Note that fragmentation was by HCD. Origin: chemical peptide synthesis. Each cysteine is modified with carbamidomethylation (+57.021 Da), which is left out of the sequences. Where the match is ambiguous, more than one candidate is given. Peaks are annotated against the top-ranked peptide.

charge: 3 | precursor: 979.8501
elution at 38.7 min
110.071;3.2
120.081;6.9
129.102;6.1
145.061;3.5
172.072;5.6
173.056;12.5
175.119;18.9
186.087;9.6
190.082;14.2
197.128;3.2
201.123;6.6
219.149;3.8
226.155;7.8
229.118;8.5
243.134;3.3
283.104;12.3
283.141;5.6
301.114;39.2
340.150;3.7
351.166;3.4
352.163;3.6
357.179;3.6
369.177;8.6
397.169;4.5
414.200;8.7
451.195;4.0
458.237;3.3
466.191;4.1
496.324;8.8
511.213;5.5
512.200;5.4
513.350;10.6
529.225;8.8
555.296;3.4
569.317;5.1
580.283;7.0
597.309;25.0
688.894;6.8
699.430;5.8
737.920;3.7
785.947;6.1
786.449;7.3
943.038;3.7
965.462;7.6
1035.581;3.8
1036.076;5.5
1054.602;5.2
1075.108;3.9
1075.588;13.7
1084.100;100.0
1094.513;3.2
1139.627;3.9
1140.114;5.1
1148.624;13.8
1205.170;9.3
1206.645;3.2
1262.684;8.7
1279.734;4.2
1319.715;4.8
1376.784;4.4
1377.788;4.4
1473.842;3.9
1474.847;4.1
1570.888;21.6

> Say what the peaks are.
145.061: a2, 173.056: b2, 175.119: y1, 186.087: GQ internal, 201.123: LD-CO internal, 226.155: PK internal, 229.118: LD internal, 243.134: LE internal, 283.104: b3-H2O, 283.141: PQG internal, 301.114: b3, 357.179: QLD internal, 397.169: b4-NH3, 414.200: b4, 496.324: y4-NH3, 511.213: b5-H2O, 512.200: b5-NH3, 513.350: y4, 529.225: b5, 688.894: y12^2+, 699.430: y5, 785.947: y14^2+, 786.449: y14^2+ 13C, 943.038: y17^2+, 1035.581: y20^2+, 1036.076: y20^2+ 13C, 1075.108: y21-H2O^2+, 1075.588: y21-NH3^2+, 1084.100: y21^2+, 1139.627: y22-H2O^2+, 1140.114: y22-NH3^2+, 1148.624: y22^2+, 1205.170: y23^2+, 1262.684: y24^2+, 1279.734: y11, 1376.784: y12, 1377.788: y12 13C, 1473.842: y13, 1474.847: y13 13C, 1570.888: y14

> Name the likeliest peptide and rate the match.
DGQLDLEPGGASARPPPPQGAQVWPKLR
Assignment confidence: confident, 99%

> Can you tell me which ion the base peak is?
The ion observed at m/z 1084.100 is y21^2+. It represents the last 21 residues (PGGASARPPPPQGAQVWPKLR), charge 2+.

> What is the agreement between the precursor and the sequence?
The error is +0.9 ppm relative to the theoretical m/z of 979.8492.

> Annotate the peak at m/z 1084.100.
The signal at m/z 1084.100 is annotated y21^2+: the last 21 residues (PGGASARPPPPQGAQVWPKLR), charge 2+.